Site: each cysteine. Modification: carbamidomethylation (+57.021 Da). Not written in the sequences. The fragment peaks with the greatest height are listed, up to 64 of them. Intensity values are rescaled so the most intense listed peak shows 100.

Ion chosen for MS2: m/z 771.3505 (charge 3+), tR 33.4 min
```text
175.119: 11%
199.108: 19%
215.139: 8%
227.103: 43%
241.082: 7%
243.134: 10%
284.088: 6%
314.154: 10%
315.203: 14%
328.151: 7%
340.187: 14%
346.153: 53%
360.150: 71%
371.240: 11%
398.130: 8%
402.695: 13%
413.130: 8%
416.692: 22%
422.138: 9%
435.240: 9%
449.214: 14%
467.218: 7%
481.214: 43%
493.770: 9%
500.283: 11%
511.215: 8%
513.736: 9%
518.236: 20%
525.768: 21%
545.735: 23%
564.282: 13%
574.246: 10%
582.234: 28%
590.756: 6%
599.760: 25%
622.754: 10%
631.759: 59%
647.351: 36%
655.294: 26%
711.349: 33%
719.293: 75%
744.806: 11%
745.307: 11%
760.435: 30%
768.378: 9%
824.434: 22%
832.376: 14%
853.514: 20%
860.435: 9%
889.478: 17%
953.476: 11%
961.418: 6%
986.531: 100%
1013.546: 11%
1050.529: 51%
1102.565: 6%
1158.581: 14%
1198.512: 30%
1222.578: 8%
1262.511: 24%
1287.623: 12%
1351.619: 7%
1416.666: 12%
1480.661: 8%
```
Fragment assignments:
986.531,y8-CH4SO
719.293,b5
360.150,b5^2
631.759,b10^2
1050.529,y8
481.214,b7^2
227.103,PE internal
647.351,y5-CH4SO
711.349,y5
1198.512,b10-CH4SO
760.435,y6-CH4SO
582.234,b4
655.294,b5-CH4SO
1262.511,b10
545.735,b8^2
824.434,y6
416.692,b6^2
525.768,y8^2
518.236,b4-CH4SO
199.108,PE-CO internal
889.478,y7-CH4SO
1158.581,y10-CH4SO
832.376,b6
340.187,PEI internal
564.282,y4
1416.666,y12-CH4SO
1287.623,y11-CH4SO
745.307,b12^2 isotope
953.476,y7
744.806,b12^2
175.119,y1
371.240,y3-CH4SO
500.283,y4-CH4SO
243.134,IE internal
574.246,b9^2
622.754,b10-H2O^2
435.240,y3
493.770,y8-CH4SO^2
768.378,b6-CH4SO
1480.661,y12
1222.578,y10
215.139,IE-CO internal
1351.619,y11
961.418,b7
Proposed peptide: M[Oxidation]RYDHIEEGDPEIFELM[Oxidation]R (secure, 99%)
Mods: oxidation on M1 and oxidation on M17; Molecular formula: C99H150N26O34S2; Precursor mass error: +2.1 ppm; Bond coverage: 13 of 17; Protein match: Serine hydroxymethyltransferase (glyA, B5Y8G6); Protein positions: 1-18; Organism: Coprothermobacter proteolyticus; Neutral mass: 2311.030 Da; Residues the ladder does not order: M1-D4, L16-M17

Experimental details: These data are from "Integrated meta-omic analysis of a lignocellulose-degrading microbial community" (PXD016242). Conditions of this sample: organism: SEM1b microbial consortium (Ruminiclostridium thermocellum, Coprothermobacter proteolyticus, Methanothermobacter thermautotrophicus and others); material: cells from culture; medium: spruce cellulose medium; time: 23 h. Proteins were proteolysed with trypsin. The mass spectrometer used was Q Exactive, with HCD as the fragmentation method.